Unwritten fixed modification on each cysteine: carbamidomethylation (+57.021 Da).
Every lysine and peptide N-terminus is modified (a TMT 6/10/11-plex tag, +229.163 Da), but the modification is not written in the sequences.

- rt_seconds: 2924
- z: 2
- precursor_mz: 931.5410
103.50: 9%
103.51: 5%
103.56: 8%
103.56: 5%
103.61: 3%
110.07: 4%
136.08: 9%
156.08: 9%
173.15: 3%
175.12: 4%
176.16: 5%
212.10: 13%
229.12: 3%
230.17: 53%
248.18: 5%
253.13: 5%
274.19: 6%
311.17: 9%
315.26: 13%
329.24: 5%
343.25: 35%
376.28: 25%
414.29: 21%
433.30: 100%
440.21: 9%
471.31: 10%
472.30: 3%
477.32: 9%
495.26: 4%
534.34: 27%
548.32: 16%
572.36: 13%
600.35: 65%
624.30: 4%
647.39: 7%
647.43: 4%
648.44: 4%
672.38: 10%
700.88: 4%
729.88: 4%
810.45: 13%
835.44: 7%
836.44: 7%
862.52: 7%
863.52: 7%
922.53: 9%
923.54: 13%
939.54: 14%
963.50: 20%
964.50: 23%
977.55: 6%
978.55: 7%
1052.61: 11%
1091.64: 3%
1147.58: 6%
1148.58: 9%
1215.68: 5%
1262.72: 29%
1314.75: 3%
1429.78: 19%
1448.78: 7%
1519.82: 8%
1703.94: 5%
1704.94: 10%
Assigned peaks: 376.28 y(1) +K | 433.30 y(2) +G | 548.32 y(3) +N(+0.98) | 647.39 y(4) +V | 810.45 y(5) +Y | 923.54 y(6) +I | 1262.72 y(9) +PLE | 1448.78 y(11) +GE | 1519.82 y(12) +A | 343.25 b(1) +L | 414.29 b(2) +A | 471.31 b(3) +G | 600.35 b(4) +E | 939.54 b(7) +PLE | 1052.61 b(8) +I | 1215.68 b(9) +Y | 1314.75 b(10) +V | 1429.78 b(11) +N(+0.98) | 315.26 a(1) | 572.36 a(4) | 922.53 parent-18^2+ | 136.08 Y immonium | 230.17 intact tag
Best candidate: LAGEPLEIYVN(+0.98)GK
How sure: 99%
Could also be: none in contention
Modified residues: deamidation on N11
Formula: C80[13C]8H142N16[15N]2O25
Precursor mass error: +3.9 ppm
Protein match: Flagellar motor switch protein FliN (fliN, A0A6P1ZJV5)
Location: 152-164
Organism: Oceanidesulfovibrio marinus
Observed mass: 1861.067 Da

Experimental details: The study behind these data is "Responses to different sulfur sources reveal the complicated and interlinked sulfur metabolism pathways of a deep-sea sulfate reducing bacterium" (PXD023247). The sample analysed here came from Oceanidesulfovibrio marinus. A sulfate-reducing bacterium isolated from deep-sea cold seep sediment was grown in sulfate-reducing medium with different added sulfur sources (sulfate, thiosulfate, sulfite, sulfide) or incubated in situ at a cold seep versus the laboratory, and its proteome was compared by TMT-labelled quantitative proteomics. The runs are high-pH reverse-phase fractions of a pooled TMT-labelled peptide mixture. Sample conditions: run type: fraction series; strain: CS1; material: cells. Protease used: trypsin. Mass spectrometer: Q Exactive Plus. Fragmentation method: HCD.